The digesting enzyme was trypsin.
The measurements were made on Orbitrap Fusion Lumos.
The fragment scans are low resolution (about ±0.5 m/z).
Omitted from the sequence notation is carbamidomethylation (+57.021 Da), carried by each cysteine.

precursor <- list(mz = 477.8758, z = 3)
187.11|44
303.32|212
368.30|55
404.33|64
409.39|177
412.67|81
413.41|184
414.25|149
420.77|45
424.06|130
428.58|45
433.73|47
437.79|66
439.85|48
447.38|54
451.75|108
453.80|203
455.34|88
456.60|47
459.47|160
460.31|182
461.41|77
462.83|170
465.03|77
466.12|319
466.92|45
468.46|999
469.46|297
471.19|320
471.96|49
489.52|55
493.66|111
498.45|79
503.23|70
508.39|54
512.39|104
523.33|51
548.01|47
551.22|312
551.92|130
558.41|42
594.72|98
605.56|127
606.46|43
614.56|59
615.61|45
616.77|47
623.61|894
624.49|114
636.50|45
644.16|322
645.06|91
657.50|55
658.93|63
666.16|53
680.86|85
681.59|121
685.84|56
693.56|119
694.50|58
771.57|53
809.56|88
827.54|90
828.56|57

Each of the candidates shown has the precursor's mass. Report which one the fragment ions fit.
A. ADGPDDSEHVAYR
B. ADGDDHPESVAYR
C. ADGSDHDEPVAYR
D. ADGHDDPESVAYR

(C)
The number of matched b and y ions is 11 for A, 9 for B, 15 for C and 10 for D.

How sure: high
Peaks accounted for:
187.11,b_2
409.39,y_3
453.80,b_9-H2O²⁺
462.83,b_9²⁺
493.66,y_8²⁺
508.39,y_4
512.39,b_10²⁺
551.22,y_9²⁺
594.72,y_10²⁺
605.56,y_5
606.46,y_5 iso1
623.61,y_11²⁺
680.86,y_12²⁺